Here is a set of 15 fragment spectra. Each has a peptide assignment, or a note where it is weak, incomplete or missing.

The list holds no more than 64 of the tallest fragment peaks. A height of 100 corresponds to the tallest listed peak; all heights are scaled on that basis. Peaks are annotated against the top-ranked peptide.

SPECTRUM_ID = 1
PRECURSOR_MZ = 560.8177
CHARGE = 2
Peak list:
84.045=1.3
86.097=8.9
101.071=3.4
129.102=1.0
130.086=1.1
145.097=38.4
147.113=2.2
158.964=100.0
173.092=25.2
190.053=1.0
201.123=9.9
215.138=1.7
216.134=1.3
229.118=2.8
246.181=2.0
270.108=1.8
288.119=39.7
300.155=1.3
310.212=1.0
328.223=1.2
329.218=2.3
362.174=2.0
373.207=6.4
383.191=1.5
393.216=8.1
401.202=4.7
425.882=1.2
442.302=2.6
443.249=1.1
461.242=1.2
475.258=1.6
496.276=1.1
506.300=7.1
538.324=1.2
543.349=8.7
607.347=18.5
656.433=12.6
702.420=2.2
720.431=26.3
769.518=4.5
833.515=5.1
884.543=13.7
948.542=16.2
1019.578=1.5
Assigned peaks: 86.097 = L/I immonium, 129.102 = y1-H2O, 130.086 = y1-NH3, 145.097 = a2, 147.113 = y1, 173.092 = b2, 201.123 = internal DI-CO, 215.138 = internal LT, 229.118 = internal DI, 246.181 = y2, 270.108 = b3-H2O, 288.119 = b3, 300.155 = internal ADI, 310.212 = internal ILT-H2O, 328.223 = internal ILT, 329.218 = y3-CH4SO, 362.174 = internal TLM(+15.99), 373.207 = a4, 383.191 = b4-H2O, 393.216 = y3, 401.202 = b4, 442.302 = y4-CH4SO, 443.249 = internal DILT, 461.242 = internal TLM(+15.99)V, 475.258 = internal LTLM(+15.99), 496.276 = b5-H2O, 506.300 = y4, 543.349 = y5-CH4SO, 607.347 = y5, 656.433 = y6-CH4SO, 702.420 = y6-H2O, 720.431 = y6, 769.518 = y7-CH4SO, 833.515 = y7, 884.543 = y8-CH4SO, 948.542 = y8, 1019.578 = y9
Proposed sequence: TADILTLM(+15.99)VK
How sure: high, 99%
Elemental formula: C49H89N11O16S | Theoretical neutral mass: 1119.6209 Da | Mass error: -0.1 ppm | Backbone bonds with an ion: 9 of 9 | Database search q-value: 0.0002

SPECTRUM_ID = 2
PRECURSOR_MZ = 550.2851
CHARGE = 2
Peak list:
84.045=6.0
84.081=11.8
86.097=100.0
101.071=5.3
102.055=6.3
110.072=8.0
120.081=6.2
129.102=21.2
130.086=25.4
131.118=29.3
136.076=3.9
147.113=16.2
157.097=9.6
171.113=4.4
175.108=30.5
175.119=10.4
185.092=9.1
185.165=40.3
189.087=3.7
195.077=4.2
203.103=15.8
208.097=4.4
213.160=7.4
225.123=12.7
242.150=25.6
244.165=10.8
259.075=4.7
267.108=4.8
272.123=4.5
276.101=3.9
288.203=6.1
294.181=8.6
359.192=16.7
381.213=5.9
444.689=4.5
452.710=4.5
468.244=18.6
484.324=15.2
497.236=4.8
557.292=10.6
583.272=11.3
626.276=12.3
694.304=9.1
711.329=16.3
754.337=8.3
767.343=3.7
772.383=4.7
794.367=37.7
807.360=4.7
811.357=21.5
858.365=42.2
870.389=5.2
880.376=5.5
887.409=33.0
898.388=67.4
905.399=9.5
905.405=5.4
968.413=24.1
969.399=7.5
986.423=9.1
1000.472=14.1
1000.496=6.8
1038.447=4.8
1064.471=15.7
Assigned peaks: 84.081 = K-NH3 immonium, 86.097 = L/I immonium, 129.102 = y1-H2O, 130.086 = y1-NH3, 147.113 = y1, 185.165 = a2, 213.160 = b2, 359.192 = y3, 557.292 = y5, 772.383 = y7, 870.389 = y8-NH3, 887.409 = y8, 1000.496 = y9
Proposed sequence: VIDNTPTPDK
How sure: high, 99%
Elemental formula: C47H78N12O18 | Theoretical neutral mass: 1098.5557 Da | Mass error: -0.1 ppm | Backbone bonds with an ion: 6 of 9 | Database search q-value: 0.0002

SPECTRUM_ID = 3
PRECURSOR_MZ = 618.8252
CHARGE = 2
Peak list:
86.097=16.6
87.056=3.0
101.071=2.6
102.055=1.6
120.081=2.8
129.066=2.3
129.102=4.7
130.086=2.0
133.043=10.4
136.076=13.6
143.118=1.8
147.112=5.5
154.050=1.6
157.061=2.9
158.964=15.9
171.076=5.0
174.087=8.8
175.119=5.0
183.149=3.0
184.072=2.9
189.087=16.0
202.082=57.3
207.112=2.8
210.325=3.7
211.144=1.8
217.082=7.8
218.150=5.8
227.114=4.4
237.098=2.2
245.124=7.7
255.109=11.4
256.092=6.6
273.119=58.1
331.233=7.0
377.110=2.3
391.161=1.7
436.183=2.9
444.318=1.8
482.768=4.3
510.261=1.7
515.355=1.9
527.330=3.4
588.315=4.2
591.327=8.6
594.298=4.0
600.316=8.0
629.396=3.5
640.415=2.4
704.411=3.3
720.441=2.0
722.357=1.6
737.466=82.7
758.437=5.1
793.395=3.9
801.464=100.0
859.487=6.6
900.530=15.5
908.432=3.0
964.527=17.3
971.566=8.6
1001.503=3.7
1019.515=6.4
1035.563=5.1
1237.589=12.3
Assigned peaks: 86.097 = L/I immonium, 87.056 = a1, 136.076 = Y immonium, 174.087 = a2, 175.119 = y1, 183.149 = internal PL-CO, 184.072 = b2-H2O, 202.082 = b2, 211.144 = internal PL, 245.124 = a3, 255.109 = b3-H2O, 256.092 = b3-NH3, 273.119 = b3, 436.183 = b4, 482.768 = y8^2+, 527.330 = y5-CH4SO, 591.327 = y5, 640.415 = y6-CH4SO, 704.411 = y6, 737.466 = y7-CH4SO, 801.464 = y7, 900.530 = y8-CH4SO, 964.527 = y8, 971.566 = y9-CH4SO, 1035.563 = y9
Proposed sequence: NSAYPLGM(+15.99)VLR
How sure: high, 99%
Elemental formula: C54H89N15O16S | Theoretical neutral mass: 1235.6332 Da | Mass error: +2.1 ppm | Backbone bonds with an ion: 6 of 10 | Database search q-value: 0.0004

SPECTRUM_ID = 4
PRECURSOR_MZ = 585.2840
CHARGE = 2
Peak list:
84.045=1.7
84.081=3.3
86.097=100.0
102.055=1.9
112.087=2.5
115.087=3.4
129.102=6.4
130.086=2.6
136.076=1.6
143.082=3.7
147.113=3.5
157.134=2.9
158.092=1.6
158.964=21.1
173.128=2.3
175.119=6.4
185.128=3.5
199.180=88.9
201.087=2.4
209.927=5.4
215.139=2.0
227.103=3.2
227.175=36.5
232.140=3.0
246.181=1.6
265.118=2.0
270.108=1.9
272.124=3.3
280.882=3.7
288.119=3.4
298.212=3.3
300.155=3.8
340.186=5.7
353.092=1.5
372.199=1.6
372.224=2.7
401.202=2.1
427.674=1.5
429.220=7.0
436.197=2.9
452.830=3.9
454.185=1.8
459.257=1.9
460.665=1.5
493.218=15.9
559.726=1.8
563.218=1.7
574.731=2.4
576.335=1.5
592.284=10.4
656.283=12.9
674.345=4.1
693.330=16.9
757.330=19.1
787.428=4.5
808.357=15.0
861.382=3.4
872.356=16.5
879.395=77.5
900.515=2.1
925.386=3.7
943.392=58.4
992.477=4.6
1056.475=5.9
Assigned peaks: 86.097 = L/I immonium, 112.087 = R-NH3 immonium, 136.076 = Y immonium, 157.134 = internal IA-CO, 158.092 = y1-NH3, 175.119 = y1, 185.128 = internal IA, 199.180 = a2, 227.175 = b2, 232.140 = y2, 265.118 = internal TY, 270.108 = internal ADT-H2O, 288.119 = internal ADT, 298.212 = b3, 300.155 = internal IAD, 372.199 = y4-CH4SO, 401.202 = internal IADT, 427.674 = y8-H2O^2+, 429.220 = y5-CH4SO, 436.197 = y4, 493.218 = y5, 592.284 = y6-CH4SO, 656.283 = y6, 693.330 = y7-CH4SO, 757.330 = y7, 808.357 = y8-CH4SO, 872.356 = y8, 879.395 = y9-CH4SO, 925.386 = y9-H2O, 943.392 = y9, 992.477 = y10-CH4SO, 1056.475 = y10
Proposed sequence: IIADTYGGM(+15.99)GR
How sure: high, 99%
Elemental formula: C49H80N14O17S | Theoretical neutral mass: 1168.5547 Da | Mass error: -1.0 ppm | Backbone bonds with an ion: 9 of 10 | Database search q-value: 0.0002

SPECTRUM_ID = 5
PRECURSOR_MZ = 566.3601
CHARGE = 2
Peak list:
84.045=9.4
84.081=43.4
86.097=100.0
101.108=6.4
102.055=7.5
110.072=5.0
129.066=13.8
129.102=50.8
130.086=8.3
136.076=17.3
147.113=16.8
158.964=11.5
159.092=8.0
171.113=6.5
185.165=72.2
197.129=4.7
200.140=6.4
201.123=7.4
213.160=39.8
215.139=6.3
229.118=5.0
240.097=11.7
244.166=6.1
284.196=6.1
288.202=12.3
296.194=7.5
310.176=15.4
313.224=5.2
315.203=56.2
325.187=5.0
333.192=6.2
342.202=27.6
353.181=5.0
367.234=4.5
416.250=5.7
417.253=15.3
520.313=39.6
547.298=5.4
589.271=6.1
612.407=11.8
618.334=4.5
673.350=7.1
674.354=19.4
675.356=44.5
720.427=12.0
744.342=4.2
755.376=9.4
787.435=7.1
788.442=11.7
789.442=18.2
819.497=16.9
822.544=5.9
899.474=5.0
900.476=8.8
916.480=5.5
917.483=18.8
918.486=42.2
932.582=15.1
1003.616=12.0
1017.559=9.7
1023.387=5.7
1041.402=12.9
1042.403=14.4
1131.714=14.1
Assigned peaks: 84.081 = K-NH3 immonium, 86.097 = L/I immonium, 101.108 = a1, 129.102 = y1-H2O, 130.086 = y1-NH3, 136.076 = Y immonium, 147.113 = y1, 200.140 = b2, 284.196 = internal AIV, 296.194 = b3-NH3, 310.176 = y2, 313.224 = b3, 520.313 = y4, 612.407 = b6, 720.427 = y6, 819.497 = y7, 822.544 = b8, 932.582 = y8, 1003.616 = y9, 1131.714 = precursor
Proposed sequence: KAIVTVPIYK
How sure: high, 99%
Elemental formula: C55H94N12O13 | Theoretical neutral mass: 1130.7063 Da | Mass error: -0.6 ppm | Backbone bonds with an ion: 7 of 9 | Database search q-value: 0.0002

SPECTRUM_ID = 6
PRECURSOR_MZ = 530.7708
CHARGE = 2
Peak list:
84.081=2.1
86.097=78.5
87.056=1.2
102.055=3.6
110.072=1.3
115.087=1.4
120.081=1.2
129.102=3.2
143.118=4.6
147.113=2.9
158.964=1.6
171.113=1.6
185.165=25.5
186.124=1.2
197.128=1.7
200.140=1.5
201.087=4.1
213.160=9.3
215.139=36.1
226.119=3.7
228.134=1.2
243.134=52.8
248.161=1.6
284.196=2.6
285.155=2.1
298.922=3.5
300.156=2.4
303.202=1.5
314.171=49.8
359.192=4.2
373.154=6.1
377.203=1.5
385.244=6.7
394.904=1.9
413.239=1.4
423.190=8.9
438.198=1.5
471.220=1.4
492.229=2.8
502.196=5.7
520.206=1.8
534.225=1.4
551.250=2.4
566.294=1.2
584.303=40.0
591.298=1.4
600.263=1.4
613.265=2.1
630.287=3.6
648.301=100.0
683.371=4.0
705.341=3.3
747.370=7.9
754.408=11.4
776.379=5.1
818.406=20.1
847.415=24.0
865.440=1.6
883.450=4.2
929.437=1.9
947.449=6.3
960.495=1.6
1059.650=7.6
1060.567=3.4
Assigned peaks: 84.081 = K-NH3 immonium, 86.097 = L/I immonium, 102.055 = E immonium, 129.102 = y1-H2O, 143.118 = internal AV-CO, 147.113 = y1, 171.113 = internal AV, 197.128 = internal VP, 201.087 = internal EA, 215.139 = a2, 226.119 = internal PQ, 243.134 = b2, 300.156 = internal EAV, 314.171 = b3, 359.192 = y3-CH4SO, 373.154 = internal PQM(+15.99), 385.244 = a4, 413.239 = b4, 423.190 = y3, 502.196 = internal PQM(+15.99)E, 534.225 = y4-NH3, 551.250 = y4, 584.303 = y5-CH4SO, 630.287 = y5-H2O, 648.301 = y5, 683.371 = y6-CH4SO, 747.370 = y6, 754.408 = y7-CH4SO, 818.406 = y7, 883.450 = y8-CH4SO, 929.437 = y8-H2O, 947.449 = y8
Proposed sequence: IEAVPQM(+15.99)EK
How sure: high, 99%
Elemental formula: C45H77N11O16S | Theoretical neutral mass: 1059.5270 Da | Mass error: +0.0 ppm | Backbone bonds with an ion: 7 of 8 | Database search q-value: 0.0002

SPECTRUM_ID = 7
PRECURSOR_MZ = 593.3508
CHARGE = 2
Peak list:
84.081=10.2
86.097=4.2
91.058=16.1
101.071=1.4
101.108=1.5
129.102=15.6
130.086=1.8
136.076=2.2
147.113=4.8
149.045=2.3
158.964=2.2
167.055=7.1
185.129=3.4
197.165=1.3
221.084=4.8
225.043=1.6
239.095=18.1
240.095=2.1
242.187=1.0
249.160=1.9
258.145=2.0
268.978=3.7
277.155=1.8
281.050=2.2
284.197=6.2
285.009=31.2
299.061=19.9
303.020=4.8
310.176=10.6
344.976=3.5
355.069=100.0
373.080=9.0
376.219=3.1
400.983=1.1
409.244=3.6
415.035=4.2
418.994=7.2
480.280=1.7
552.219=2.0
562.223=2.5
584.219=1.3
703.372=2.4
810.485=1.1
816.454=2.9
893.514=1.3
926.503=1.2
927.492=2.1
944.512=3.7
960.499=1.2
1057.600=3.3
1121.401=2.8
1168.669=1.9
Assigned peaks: 84.081 = K-NH3 immonium, 86.097 = L/I immonium, 101.071 = Q immonium, 101.108 = a1, 129.102 = y1-H2O, 130.086 = y1-NH3, 147.113 = y1, 242.187 = b2, 258.145 = y2-NH3, 376.219 = y3, 703.372 = y6, 810.485 = b7, 816.454 = y7, 893.514 = b8-H2O, 926.503 = y8-H2O, 927.492 = y8-NH3, 944.512 = y8, 1057.600 = y9
Proposed sequence: KLQINNVTQK
How sure: fairly high, 90%
Elemental formula: C51H92N16O16 | Theoretical neutral mass: 1184.6877 Da | Mass error: -0.6 ppm | Backbone bonds with an ion: 6 of 9 | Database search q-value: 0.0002

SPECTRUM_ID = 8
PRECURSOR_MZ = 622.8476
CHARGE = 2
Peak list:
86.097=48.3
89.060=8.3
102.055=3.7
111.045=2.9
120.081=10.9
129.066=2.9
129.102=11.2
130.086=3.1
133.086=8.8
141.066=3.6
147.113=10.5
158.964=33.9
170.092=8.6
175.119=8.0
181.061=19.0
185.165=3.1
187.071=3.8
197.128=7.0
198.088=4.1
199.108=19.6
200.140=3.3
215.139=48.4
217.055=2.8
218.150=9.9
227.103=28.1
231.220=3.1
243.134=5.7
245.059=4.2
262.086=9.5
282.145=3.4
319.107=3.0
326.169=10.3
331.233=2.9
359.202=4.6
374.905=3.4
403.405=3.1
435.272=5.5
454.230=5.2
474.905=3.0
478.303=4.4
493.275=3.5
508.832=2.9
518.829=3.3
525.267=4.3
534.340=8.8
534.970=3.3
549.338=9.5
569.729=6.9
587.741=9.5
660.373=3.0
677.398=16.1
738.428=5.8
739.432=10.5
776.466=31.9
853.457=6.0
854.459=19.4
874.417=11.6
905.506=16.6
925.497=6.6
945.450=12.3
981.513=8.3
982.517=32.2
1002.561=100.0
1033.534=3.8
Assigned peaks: 86.097 = L/I immonium, 102.055 = a1, 120.081 = F immonium, 129.102 = y1-H2O, 130.086 = y1-NH3, 147.113 = y1, 199.108 = internal PE-CO, 200.140 = y2-H2O, 215.139 = a2, 218.150 = y2, 227.103 = internal PE, 243.134 = b2, 326.169 = internal PEV, 331.233 = y3, 454.230 = internal PEVQ, 478.303 = y4, 493.275 = y9-NH3^2+, 525.267 = internal PEVQA, 549.338 = y5, 660.373 = y6-NH3, 677.398 = y6, 776.466 = y7, 905.506 = y8, 1002.561 = y9
Proposed sequence: ELPEVQAFLAK
How sure: high, 99%
Elemental formula: C58H93N13O17 | Theoretical neutral mass: 1243.6812 Da | Mass error: -0.5 ppm | Backbone bonds with an ion: 9 of 10 | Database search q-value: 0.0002

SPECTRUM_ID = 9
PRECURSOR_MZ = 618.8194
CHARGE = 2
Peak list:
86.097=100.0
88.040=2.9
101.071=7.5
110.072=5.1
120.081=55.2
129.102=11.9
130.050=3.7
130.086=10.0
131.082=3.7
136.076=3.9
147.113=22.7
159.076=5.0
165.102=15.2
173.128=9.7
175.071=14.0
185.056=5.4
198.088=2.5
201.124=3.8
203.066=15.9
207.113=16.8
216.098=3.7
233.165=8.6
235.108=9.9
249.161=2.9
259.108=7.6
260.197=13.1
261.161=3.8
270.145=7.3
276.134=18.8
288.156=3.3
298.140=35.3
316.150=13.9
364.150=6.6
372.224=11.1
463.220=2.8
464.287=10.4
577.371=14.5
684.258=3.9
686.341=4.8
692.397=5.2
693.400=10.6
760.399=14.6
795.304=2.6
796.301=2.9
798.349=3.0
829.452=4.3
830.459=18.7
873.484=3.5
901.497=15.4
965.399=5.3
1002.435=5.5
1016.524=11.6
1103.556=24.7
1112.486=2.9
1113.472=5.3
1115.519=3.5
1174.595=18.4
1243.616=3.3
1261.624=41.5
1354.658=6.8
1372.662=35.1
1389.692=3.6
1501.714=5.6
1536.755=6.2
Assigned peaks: 86.097 = L/I immonium, 120.081 = F immonium, 129.102 = y1-H2O, 130.086 = y1-NH3, 136.076 = Y immonium, 147.113 = y1
Proposed sequence: SGM(+15.99)LIYYFVK
How sure: low, 60%

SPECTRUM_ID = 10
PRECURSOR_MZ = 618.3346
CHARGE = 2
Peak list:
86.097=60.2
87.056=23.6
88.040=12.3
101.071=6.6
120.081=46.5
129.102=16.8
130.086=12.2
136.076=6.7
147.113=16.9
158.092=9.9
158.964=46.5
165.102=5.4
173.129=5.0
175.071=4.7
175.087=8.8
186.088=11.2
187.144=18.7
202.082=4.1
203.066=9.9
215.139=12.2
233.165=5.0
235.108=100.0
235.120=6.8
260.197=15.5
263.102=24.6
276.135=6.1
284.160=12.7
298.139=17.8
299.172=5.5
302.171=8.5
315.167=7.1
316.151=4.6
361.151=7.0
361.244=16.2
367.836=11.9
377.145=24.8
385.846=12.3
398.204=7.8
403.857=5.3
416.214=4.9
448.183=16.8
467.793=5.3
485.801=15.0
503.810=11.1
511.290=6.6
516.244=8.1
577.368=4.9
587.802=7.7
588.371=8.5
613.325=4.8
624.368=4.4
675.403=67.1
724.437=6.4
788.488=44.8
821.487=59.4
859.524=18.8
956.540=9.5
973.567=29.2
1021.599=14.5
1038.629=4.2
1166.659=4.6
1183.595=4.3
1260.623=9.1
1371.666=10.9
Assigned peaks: 86.097 = L/I immonium, 87.056 = N immonium, 88.040 = a1, 120.081 = F immonium, 129.102 = y1-H2O, 130.086 = y1-NH3, 147.113 = y1, 158.092 = internal NA-CO, 186.088 = internal NA, 187.144 = internal IT-CO, 202.082 = internal SN, 215.139 = internal IT, 235.108 = a2, 260.197 = y2, 263.102 = b2, 299.172 = internal NAL, 315.167 = internal LSN, 361.244 = y3, 377.145 = b3, 416.214 = internal SNIT, 448.183 = b4, 588.371 = y5, 675.403 = y6, 788.488 = y7, 859.524 = y8, 956.540 = y9-NH3, 973.567 = y9
Proposed sequence: DFNALSNITLK
How sure: high, 99%
Elemental formula: C55H90N14O18 | Theoretical neutral mass: 1234.6558 Da | Mass error: -0.9 ppm | Backbone bonds with an ion: 8 of 10 | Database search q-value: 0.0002

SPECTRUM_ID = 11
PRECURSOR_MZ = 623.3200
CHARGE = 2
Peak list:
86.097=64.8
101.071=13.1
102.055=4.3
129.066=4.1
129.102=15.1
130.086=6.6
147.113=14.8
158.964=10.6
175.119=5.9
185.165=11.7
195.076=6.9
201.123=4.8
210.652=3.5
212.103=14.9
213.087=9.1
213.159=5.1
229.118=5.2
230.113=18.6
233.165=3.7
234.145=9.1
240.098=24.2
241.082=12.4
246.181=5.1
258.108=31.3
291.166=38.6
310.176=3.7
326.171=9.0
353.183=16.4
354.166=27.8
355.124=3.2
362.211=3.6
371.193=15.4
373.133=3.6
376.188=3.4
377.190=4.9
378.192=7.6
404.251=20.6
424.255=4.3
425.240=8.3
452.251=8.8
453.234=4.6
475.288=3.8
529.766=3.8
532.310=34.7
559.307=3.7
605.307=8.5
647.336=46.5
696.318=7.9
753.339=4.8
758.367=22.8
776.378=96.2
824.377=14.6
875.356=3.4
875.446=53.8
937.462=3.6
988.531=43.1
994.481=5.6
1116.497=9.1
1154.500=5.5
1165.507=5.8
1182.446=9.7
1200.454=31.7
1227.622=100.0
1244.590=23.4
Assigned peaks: 86.097 = L/I immonium, 101.071 = a1, 102.055 = E immonium, 129.066 = internal GA, 129.102 = y1-H2O, 130.086 = y1-NH3, 147.113 = y1, 185.165 = internal LV-CO, 201.123 = internal VE-CO, 213.159 = internal LV, 229.118 = internal VE, 230.113 = a2, 234.145 = y2, 240.098 = b2-H2O, 241.082 = b2-NH3, 258.108 = b2, 291.166 = y3, 353.183 = b3-H2O, 354.166 = b3-NH3, 371.193 = b3, 373.133 = internal EDGA, 404.251 = y4, 452.251 = b4-H2O, 453.234 = b4-NH3, 475.288 = y5, 532.310 = y6, 647.336 = y7, 696.318 = b6-H2O, 753.339 = b7-H2O, 758.367 = y8-H2O, 776.378 = y8, 824.377 = b8-H2O, 875.446 = y9, 937.462 = b9-H2O, 988.531 = y10, 994.481 = b10-H2O
Proposed sequence: QELVEDGALGSK
How sure: high, 99%
Elemental formula: C52H88N14O21 | Theoretical neutral mass: 1244.6248 Da | Mass error: +0.5 ppm | Backbone bonds with an ion: 10 of 11 | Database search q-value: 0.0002

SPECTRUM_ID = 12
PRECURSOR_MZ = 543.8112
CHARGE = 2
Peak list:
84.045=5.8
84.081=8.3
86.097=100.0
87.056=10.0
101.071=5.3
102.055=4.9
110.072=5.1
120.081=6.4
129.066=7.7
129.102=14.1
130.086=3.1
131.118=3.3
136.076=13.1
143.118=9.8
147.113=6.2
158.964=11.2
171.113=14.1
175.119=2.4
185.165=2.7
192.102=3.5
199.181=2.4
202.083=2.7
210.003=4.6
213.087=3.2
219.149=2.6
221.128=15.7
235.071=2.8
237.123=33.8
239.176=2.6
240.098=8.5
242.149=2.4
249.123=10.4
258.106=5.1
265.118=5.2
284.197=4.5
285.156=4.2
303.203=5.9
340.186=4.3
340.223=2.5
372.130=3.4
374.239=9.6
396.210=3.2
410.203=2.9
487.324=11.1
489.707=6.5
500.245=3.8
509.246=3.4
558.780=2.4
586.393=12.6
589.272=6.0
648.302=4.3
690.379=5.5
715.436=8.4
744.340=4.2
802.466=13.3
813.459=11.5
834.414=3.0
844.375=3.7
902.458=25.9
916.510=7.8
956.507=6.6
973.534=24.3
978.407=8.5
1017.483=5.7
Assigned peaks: 84.045 = E-H2O immonium, 84.081 = K-NH3 immonium, 86.097 = L/I immonium, 87.056 = N immonium, 101.071 = internal AG-CO, 102.055 = E immonium, 129.066 = internal AG, 129.102 = y1-H2O, 130.086 = y1-NH3, 143.118 = a2, 147.113 = y1, 171.113 = b2, 202.083 = internal NS, 242.149 = internal IAG, 284.197 = internal VIA, 285.156 = b3, 303.203 = y3, 374.239 = y4, 487.324 = y5, 586.393 = y6, 715.436 = y7, 802.466 = y8, 916.510 = y9, 956.507 = y10-NH3, 973.534 = y10
Proposed sequence: LGNSEVIAGVK
How sure: high, 99%
Elemental formula: C47H83N13O16 | Theoretical neutral mass: 1085.6081 Da | Mass error: -0.2 ppm | Backbone bonds with an ion: 9 of 10 | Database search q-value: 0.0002

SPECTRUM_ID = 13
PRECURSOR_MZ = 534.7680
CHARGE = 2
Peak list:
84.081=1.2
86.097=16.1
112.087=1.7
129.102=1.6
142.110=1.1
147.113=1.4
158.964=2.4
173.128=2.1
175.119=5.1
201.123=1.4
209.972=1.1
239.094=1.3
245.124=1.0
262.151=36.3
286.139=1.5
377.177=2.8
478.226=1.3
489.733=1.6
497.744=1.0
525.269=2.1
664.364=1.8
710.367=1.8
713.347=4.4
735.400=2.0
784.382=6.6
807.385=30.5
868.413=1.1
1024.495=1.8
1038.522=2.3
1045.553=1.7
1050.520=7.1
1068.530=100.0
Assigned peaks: 84.081 = K-NH3 immonium, 86.097 = L/I immonium, 129.102 = y1-H2O, 147.113 = y1, 525.269 = y5, 713.347 = y7, 784.382 = y8, 1068.530 = precursor
Proposed sequence: NGIASTAGSYK
How sure: fairly high, 90%
Elemental formula: C45H73N13O17 | Theoretical neutral mass: 1067.5247 Da | Mass error: -3.1 ppm | Backbone bonds with an ion: 4 of 10 | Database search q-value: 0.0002

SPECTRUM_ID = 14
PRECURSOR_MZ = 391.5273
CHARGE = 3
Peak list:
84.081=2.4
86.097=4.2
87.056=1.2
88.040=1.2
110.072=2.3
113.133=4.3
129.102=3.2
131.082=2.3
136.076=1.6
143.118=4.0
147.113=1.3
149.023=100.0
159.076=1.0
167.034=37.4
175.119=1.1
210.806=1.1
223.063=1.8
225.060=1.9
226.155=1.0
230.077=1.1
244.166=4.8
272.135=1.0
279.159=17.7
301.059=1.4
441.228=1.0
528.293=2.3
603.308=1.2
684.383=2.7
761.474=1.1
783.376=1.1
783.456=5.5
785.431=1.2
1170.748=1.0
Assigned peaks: 84.081 = K-NH3 immonium, 87.056 = N immonium, 88.040 = D immonium, 110.072 = H immonium, 129.102 = y1-H2O, 131.082 = a2, 147.113 = y1, 159.076 = b2, 226.155 = y2-H2O, 244.166 = y2, 528.293 = y4, 684.383 = y6, 785.431 = y7
Proposed sequence: ASDNTGVFHPK
How sure: fairly high, 90%
Elemental formula: C51H77N15O17 | Theoretical neutral mass: 1171.5622 Da | Mass error: -1.8 ppm | Backbone bonds with an ion: 6 of 10 | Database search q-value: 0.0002

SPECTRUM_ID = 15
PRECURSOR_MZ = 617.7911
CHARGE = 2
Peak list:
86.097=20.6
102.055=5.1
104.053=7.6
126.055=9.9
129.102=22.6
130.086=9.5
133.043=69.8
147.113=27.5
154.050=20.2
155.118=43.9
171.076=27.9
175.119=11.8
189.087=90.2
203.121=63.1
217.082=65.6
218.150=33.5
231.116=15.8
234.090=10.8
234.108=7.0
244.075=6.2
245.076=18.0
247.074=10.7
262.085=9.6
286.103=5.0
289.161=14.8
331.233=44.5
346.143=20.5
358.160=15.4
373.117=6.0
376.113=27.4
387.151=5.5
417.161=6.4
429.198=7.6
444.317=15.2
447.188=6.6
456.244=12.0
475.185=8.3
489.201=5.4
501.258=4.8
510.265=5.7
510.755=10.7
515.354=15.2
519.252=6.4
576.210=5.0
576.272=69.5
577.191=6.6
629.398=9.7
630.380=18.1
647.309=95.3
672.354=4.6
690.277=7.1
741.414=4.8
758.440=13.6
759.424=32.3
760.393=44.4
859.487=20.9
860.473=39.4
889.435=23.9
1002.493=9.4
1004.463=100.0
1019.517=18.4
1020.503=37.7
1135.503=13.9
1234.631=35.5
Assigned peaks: 86.097 = L/I immonium, 102.055 = E immonium, 104.053 = M immonium, 175.119 = y1, 203.121 = a2, 231.116 = b2, 289.161 = y2, 346.143 = b3, 358.160 = internal DEL, 429.198 = internal DELA, 447.188 = a4, 475.185 = b4, 489.201 = internal MDEL, 519.252 = y4, 576.272 = y5, 647.309 = y6, 760.393 = y7, 889.435 = y8, 1004.463 = y9, 1135.503 = y10
Proposed sequence: VMDELAGTENR
How sure: high, 99%
Elemental formula: C49H83N15O20S | Theoretical neutral mass: 1233.5660 Da | Mass error: +1.4 ppm | Backbone bonds with an ion: 9 of 10 | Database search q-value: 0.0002

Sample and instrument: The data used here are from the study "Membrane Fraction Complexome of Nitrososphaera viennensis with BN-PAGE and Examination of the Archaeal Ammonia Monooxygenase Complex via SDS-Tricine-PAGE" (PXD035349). The material is from Nitrososphaera viennensis EN76. The digest was prepared with trypsin. Measured on Q Exactive HF. Charge deconvolution was applied to those fragments whose charge was readable.